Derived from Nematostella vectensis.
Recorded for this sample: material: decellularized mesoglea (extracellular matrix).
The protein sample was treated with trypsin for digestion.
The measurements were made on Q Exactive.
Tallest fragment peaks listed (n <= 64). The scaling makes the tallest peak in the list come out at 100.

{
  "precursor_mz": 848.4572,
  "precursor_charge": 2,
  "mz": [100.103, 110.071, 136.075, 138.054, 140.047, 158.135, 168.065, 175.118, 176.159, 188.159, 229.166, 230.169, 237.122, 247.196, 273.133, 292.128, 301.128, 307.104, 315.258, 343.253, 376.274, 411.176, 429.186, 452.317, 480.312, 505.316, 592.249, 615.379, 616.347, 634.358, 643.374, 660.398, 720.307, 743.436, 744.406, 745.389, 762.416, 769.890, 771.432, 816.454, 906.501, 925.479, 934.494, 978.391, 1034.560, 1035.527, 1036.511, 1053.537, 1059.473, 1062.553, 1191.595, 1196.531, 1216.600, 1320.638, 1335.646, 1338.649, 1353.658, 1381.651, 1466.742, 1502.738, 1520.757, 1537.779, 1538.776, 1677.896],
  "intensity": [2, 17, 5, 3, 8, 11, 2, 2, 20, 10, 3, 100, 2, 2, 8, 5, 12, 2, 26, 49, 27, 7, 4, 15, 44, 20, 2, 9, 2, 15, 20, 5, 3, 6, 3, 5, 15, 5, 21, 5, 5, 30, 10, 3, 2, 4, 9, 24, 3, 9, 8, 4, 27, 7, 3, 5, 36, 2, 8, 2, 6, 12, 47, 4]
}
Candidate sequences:
* (tmt)-LHYQYQEEK(tmt) - 0.99
Mods: a TMT 6/10/11-plex tag on the N-terminus and a TMT 6/10/11-plex tag on K9
Chemical formula: C72[13C]8H120N16[15N]2O22
Monoisotopic mass: 1694.9034 Da
Matched intensity: 76%
Bond coverage: 8 of 8
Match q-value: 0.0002
Source protein: Proteasome subunit beta (NEMVEDRAFT_v1g173323, A7SQV3)
Protein positions: 269-277
Observed mass: 1694.900 Da
Order taken from the database: none
Assignments: [(110.071, "H immonium"), (136.075, "Y immonium"), (230.169, "cleaved tag"), (273.133, "internal HY-CO"), (292.128, "internal YQ"), (301.128, "internal HY"), (315.258, "a1"), (343.253, "b1"), (376.274, "y1"), (429.186, "internal HYQ"), (452.317, "a2"), (480.312, "b2"), (505.316, "y2"), (592.249, "internal HYQY"), (615.379, "a3"), (616.347, "y3-H2O"), (634.358, "y3"), (643.374, "b3"), (743.436, "a4"), (744.406, "y4-H2O"), (745.389, "y4-NH3"), (762.416, "y4"), (771.432, "b4"), (906.501, "a5"), (925.479, "y5"), (934.494, "b5"), (1034.560, "a6"), (1035.527, "y6-H2O"), (1036.511, "y6-NH3"), (1053.537, "y6"), (1062.553, "b6"), (1191.595, "b7"), (1216.600, "y7"), (1320.638, "b8"), (1335.646, "y8-H2O"), (1353.658, "y8")]